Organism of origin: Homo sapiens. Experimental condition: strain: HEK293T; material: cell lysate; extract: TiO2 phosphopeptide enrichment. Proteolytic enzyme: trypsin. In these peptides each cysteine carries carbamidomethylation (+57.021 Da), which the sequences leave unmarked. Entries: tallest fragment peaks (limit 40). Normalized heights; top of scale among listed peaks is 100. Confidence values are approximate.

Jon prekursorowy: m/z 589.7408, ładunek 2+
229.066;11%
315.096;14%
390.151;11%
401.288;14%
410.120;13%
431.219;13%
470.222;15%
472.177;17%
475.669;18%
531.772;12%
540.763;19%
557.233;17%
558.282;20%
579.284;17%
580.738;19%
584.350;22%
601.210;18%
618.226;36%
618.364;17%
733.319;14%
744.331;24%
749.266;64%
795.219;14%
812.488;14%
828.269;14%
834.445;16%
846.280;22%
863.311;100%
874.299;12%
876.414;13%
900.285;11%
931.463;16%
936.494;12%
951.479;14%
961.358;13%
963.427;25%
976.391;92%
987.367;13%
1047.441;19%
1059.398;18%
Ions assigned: 618.226: y4 | 749.266: y5 | 863.311: y6 | 976.391: y7 | 846.280: y6-NH3 | 580.738: parent-H2O^2
Match: MALNMNNY(+79.97)K (99%)
Error: +0.8 ppm; Explained intensity: 39%; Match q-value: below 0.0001; Organism: Homo sapiens; Observed mass: 1177.467 Da; Residues the ladder does not order: M1-A2, N6-K9